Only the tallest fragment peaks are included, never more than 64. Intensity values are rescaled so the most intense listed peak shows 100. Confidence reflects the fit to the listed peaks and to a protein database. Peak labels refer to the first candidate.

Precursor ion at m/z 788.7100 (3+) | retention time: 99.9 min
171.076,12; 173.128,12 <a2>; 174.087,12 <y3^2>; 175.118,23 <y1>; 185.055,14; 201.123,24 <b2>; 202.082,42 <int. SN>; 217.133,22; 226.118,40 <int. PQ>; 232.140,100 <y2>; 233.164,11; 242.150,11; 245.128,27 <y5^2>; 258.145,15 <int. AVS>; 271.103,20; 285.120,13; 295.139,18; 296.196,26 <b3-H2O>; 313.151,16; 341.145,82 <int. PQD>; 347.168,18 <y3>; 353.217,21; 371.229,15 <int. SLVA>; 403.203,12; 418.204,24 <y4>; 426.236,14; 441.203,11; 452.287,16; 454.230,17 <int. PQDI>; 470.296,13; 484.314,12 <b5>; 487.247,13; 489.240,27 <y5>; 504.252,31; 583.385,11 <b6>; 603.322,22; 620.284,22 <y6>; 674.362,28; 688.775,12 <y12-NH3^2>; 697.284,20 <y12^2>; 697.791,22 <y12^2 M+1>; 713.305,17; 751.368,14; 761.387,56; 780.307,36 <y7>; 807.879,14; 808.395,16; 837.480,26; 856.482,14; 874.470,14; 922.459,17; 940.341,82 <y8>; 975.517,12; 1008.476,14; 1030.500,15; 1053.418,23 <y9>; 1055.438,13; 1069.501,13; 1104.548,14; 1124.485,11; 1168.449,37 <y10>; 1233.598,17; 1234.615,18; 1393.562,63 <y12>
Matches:
1) LSLVAVSNSVPQDIC[Carbamidomethyl]C[Carbamidomethyl]MAADGR as its M+1 isotope (85%)
Intensity explained: 57%; Order not shown by the fragments: L1-S2, L3-A5, S7-V10, P11-Q12

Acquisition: In terms of species, the sample is from Homo sapiens. Sample details: material: cultured cells; fraction: HILIC fraction 14. For digestion, trypsin was used. Method used for fragmentation: HCD.